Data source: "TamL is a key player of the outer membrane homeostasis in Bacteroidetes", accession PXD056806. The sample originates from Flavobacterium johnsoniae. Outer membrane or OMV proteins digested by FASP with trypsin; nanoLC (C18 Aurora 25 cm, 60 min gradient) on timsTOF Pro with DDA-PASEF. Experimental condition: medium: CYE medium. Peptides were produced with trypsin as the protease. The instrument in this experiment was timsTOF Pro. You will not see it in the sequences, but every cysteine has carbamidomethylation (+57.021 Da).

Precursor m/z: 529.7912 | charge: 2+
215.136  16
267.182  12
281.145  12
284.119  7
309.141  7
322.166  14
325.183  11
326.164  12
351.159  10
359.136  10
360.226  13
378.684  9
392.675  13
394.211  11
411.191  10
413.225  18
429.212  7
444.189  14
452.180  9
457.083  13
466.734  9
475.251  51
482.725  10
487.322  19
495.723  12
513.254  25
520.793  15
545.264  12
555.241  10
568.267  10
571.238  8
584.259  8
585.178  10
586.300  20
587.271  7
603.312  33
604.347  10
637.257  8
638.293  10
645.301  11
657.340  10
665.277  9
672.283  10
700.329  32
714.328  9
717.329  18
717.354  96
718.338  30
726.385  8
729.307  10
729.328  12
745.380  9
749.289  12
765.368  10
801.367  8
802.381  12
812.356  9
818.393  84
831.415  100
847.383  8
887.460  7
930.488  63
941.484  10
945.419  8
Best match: KVSSLMTHR
Match probability: 95%
Close rivals: nothing close
Modified residues: none
Molecular formula: C44H79N15O13S
Precursor error: -2.3 ppm
Matched intensity: 19%
Cleavages seen: 4 of 8
Measured neutral mass: 1057.568 Da
What each peak is:
413.23: y3
520.79: precursor-H2O²⁺
657.34: y5
726.39: y6-H2O
831.42: y7
930.49: y8